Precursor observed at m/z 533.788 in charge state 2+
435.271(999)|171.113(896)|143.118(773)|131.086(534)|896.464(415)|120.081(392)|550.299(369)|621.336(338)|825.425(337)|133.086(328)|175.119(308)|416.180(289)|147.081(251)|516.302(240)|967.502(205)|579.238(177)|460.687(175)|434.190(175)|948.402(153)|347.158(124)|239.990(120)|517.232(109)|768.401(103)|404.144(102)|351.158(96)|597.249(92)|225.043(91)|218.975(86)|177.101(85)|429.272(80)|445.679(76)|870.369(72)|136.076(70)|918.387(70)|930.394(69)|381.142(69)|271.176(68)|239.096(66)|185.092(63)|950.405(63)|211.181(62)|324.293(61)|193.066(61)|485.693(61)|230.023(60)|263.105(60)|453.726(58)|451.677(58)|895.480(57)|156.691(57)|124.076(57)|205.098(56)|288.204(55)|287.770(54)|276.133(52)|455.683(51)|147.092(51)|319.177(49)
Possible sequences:
#1 VAAGFAN(deam)FLR - 0.99
Modified residues: deamidation on N7
Formula: C50H75N13O13
Annotation:
ion	m/z
y1	175.119
y2	288.204
y3	435.271
y4	550.299
y5	621.336
y6	768.401
y7	825.425
y8	896.464
y9	967.502
b2	171.113
y2-NH3	271.176
a2	143.118
internal-GF-CO	177.101
internal-GF	205.098
internal-N(deam)F	263.105
internal-AGF	276.133
imm. F	120.081

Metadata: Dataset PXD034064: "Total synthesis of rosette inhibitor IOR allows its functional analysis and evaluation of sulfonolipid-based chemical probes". The protease used was trypsin.